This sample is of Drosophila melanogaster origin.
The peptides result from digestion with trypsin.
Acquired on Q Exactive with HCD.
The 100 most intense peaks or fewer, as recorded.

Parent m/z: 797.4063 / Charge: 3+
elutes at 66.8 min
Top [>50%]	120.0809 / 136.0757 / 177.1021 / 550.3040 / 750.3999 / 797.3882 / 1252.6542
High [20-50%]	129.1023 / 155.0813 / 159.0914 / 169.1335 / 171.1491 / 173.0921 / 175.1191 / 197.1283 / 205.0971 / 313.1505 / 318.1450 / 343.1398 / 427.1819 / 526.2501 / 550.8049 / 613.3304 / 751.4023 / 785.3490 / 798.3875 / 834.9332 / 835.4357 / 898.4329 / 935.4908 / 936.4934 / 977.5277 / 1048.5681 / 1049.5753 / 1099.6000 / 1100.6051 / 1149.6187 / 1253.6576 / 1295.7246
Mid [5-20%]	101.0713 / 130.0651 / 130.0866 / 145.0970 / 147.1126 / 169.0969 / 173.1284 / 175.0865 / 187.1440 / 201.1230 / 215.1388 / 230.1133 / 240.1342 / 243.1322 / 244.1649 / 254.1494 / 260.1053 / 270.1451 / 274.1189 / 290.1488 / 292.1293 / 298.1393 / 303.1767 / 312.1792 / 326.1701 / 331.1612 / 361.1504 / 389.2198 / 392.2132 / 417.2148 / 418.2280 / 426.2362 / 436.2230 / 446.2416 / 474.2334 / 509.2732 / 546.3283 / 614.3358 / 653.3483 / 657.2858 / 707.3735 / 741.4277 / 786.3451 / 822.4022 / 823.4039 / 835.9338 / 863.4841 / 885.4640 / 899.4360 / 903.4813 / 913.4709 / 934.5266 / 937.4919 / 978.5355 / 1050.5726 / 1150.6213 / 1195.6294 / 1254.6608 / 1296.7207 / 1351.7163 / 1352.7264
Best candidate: GFSSIETPGYVGFANLPNQVHR [good]
Calculated monoisotopic mass: 2389.1815 Da
Precursor mass error: +6.5 ppm
Explained intensity: 41%
Cleavages seen: 14 of 21
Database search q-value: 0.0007
Protein's organism: Drosophila melanogaster
Measured neutral mass: 2389.197 Da
Order not fixed by the main ion series: G1-F2, S4-E6, P8-Y10, N18-V20
Ions assigned: 175.1191 y1+, 312.1792 y2+, 653.3483 y5+, 750.3999 y6+, 863.4841 y7+, 977.5277 y8+, 1048.5681 y9+, 1195.6294 y10+, 1252.6542 y11+, 1351.7163 y12+, 834.9332 y15++, 885.4640 y16++, 205.0971 b2+, 292.1293 b3+, 274.1189 b3-H2O+, 361.1504 b4-H2O+, 474.2334 b5-H2O+, 177.1021 a2+, 318.1450 internal PGY, 417.2148 internal PGYV, 446.2416 internal FANL, 101.0713 imm Q, 120.0809 imm F, 136.0757 imm Y, 751.4023 y6+ isotope, 835.4357 y15++ isotope, 835.9338 y15++ 2nd isotope, 978.5355 y8+ isotope, 1049.5753 y9+ isotope, 1050.5726 y9+ 2nd isotope, 1253.6576 y11+ isotope, 1254.6608 y11+ 2nd isotope, 1352.7264 y12+ isotope